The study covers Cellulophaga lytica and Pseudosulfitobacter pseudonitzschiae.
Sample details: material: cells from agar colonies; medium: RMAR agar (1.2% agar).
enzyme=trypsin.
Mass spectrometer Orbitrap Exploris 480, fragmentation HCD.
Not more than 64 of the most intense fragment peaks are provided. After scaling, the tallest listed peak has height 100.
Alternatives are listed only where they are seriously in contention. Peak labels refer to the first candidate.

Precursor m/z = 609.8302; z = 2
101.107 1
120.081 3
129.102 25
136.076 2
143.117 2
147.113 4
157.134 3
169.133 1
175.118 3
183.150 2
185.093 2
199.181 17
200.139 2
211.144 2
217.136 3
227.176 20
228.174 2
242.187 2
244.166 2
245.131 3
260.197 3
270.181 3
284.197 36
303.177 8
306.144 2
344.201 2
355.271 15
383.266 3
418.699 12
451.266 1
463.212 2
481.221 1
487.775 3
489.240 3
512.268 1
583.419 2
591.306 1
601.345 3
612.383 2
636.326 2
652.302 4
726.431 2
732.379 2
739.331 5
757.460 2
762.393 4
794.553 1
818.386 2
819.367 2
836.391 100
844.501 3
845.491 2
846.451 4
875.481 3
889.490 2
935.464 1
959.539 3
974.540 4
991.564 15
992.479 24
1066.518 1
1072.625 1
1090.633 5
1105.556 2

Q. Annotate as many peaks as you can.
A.
- y1 +R, 175.118
- y3 +AG, 303.177
- y5 +AD, 489.240
- y6 +Y, 652.302
- y7 +S, 739.331
- y8 +P, 836.391
- y8++, 418.699
- y9 +V, 935.464
- y10 +G, 992.479
- y11 +L, 1105.556
- b2 +IL, 227.176
- b3 +G, 284.197
- b4 +V, 383.266
- y8-H2O, 818.386
- y8-NH3, 819.367
- a2, 199.181
- a4, 355.271
- int PS, 185.093
- int LGV, 270.181
- Y immonium, 136.076

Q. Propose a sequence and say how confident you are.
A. ILGVPSYADAGR
Conf.: 0.99

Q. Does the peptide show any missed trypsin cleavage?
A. Count: 0.

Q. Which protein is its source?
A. Cytochrome c class I (Celly_1860, F0RCI6, Cellulophaga lytica), residues 129 to 140.

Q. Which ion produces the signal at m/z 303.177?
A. The peak at m/z 303.177 is y3: the last 3 residues (AGR), charge 1+.